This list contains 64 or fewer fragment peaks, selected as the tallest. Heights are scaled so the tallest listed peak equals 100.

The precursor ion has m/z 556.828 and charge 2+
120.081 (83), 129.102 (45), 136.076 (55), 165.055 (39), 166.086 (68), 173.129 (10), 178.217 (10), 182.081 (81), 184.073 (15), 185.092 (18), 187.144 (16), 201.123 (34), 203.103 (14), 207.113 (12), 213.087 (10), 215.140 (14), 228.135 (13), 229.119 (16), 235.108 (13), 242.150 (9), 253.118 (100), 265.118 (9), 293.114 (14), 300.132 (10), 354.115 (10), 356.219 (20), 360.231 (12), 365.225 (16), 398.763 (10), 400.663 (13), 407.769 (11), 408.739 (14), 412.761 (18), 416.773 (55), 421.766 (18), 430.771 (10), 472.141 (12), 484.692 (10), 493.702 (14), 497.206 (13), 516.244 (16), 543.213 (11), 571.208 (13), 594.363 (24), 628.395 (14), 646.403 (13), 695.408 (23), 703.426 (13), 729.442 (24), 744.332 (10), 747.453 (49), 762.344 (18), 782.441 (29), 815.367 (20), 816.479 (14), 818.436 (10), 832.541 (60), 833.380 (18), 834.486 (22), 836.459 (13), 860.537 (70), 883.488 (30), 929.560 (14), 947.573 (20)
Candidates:
1) RKIFTTISF, probability 95%
Modifications: none
Molecular formula: C53H85N13O13
From protein: Cystic fibrosis transmembrane conductance regulator (CFTR, P13569)
Protein positions: 334-342
Taxon: Homo sapiens
Measured neutral mass: 1111.641 Da
Residues the ladder does not order: R1-T5
Assignments: 120.081 (immonium F) | 166.086 (y1) | 235.108 (y2-H2O) | 253.118 (y2) | 365.225 (b6-H2O^2) | 421.766 (b7-H2O^2) | 430.771 (b7^2) | 628.395 (b5-H2O) | 646.403 (b5) | 729.442 (b6-H2O) | 747.453 (b6) | 832.541 (a7) | 860.537 (b7) | 929.560 (b8-H2O) | 947.573 (b8)

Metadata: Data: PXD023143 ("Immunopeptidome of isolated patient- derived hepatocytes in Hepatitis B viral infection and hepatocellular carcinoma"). Sample organism: Homo sapiens. The sample: extract: HLA-I bound peptides (immunoprecipitation). Digestion protocol: none (no protease). Measured on Orbitrap Fusion Lumos (HCD).